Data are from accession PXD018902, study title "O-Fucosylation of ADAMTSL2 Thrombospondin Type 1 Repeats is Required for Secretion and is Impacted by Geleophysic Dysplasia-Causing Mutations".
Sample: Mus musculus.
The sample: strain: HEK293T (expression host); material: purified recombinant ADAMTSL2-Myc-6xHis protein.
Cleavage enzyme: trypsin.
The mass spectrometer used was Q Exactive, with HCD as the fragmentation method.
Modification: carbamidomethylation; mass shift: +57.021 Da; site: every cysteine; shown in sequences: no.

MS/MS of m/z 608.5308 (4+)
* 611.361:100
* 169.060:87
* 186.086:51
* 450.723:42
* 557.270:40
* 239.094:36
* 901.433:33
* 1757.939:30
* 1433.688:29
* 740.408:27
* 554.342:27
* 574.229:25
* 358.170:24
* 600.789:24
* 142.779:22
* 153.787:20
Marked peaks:
- 554.342: y5
- 611.361: y6
- 740.408: y7
- 450.723: y8++
- 557.270: y11++
- 600.789: y12++
- 186.086: b2
- 169.060: b2-NH3
Assignment: GQESNEVCKQASGGVCEGPPRGK [fairly high, 90%]
Theoretical neutral mass: 2430.1016 Da | Error: -3.1 ppm | Intensity explained: 65% | Observed mass: 2430.094 Da